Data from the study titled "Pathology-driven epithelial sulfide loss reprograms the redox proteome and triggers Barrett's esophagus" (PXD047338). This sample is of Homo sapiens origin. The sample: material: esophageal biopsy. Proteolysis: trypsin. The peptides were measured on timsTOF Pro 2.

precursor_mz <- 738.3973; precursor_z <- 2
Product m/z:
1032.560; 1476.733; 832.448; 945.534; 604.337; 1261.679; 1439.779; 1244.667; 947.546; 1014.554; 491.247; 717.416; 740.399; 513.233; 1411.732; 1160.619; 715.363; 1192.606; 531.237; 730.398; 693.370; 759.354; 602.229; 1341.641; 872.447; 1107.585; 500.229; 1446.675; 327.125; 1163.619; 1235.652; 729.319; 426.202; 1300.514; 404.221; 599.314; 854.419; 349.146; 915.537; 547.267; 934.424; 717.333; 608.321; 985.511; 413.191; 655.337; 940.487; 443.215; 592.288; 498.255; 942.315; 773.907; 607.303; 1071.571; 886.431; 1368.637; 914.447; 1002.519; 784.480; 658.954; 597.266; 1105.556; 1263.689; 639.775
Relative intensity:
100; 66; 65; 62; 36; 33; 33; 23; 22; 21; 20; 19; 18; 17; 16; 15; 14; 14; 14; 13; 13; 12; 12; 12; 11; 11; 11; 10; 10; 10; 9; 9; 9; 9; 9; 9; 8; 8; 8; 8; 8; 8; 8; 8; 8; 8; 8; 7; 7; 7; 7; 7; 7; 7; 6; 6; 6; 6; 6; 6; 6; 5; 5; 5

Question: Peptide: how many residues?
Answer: Number of residues: 14.

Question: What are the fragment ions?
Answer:
- y4, 404.221
- y5, 491.247
- y6, 604.337
- y7, 717.416
- y8, 832.448
- y9, 945.534
- y10, 1032.560
- y11, 1160.619
- y12, 1261.679
- b5, 531.237
- b7, 759.354
- b9, 985.511
- y10-H2O, 1014.554
- b4-H2O, 426.202
- b5-H2O, 513.233
- b8-H2O, 854.419

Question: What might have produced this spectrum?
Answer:
- VDTQSLDLLSSAAR [90%]